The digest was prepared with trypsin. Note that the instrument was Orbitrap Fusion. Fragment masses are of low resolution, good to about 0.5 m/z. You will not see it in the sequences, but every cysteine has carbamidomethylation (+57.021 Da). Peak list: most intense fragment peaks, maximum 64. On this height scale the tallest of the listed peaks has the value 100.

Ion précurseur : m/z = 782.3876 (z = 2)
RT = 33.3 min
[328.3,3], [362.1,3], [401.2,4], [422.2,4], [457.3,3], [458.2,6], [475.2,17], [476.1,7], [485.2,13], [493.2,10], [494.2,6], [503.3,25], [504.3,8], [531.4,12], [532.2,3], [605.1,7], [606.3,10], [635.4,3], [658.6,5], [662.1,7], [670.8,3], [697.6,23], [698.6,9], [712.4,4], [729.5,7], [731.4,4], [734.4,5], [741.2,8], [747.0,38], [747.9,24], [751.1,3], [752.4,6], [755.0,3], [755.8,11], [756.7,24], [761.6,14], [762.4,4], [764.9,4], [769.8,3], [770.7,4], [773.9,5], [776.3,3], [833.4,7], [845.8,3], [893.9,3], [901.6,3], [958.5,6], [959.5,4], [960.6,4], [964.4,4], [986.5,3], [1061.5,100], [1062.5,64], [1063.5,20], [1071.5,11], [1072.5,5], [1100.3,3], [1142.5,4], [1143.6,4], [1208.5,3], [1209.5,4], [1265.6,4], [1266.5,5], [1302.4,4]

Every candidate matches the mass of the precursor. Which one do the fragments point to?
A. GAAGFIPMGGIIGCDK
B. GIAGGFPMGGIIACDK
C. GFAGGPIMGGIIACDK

GIAGGFPMGGIIACDK, labeled B.

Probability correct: 0.99
Fragment matches: 1061.5 -> y10; 1062.5 -> y10 isotope; 503.3 -> b6; 697.6 -> y14^2+; 475.2 -> a6 or y4-18; 485.2 -> b6-18; 531.4 -> y10^2+; 1071.5 -> b12; 606.3 -> y5; 493.2 -> y4; 504.3 -> b6 isotope; 833.4 -> y8; 958.5 -> b11; 1072.5 -> b12 isotope; 731.4 -> b8; 1265.6 -> y12; 959.5 -> b11 isotope; 1142.5 -> b13; 422.2 -> y3; 964.4 -> y9; 1143.6 -> b13 isotope; 776.3 -> y7; 1208.5 -> y11